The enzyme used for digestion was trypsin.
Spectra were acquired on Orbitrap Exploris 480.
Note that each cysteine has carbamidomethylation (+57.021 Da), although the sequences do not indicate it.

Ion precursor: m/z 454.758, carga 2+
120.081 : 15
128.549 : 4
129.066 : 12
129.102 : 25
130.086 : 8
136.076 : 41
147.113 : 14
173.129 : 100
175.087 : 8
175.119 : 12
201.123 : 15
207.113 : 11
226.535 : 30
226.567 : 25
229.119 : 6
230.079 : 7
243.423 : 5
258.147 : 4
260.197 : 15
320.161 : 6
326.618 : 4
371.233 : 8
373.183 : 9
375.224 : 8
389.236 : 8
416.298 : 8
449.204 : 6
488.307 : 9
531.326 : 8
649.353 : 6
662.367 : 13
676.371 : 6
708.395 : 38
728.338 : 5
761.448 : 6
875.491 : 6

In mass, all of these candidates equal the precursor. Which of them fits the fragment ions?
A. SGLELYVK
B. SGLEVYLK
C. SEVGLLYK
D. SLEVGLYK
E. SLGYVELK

E - SLGYVELK. b and y ions that find a matching peak: 2 for A, 3 for B, 1 for C, 3 for D and 7 for E.

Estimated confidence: almost certain, 99%
Peaks accounted for:
147.113 y1
260.197 y2
389.236 y3
488.307 y4
708.395 y6
201.123 b2
258.147 b3
129.102 y1-H2O
130.086 y1-NH3
371.233 y3-H2O
173.129 a2
229.119 int VE
320.161 int GYV
449.204 int GYVE
136.076 imm Y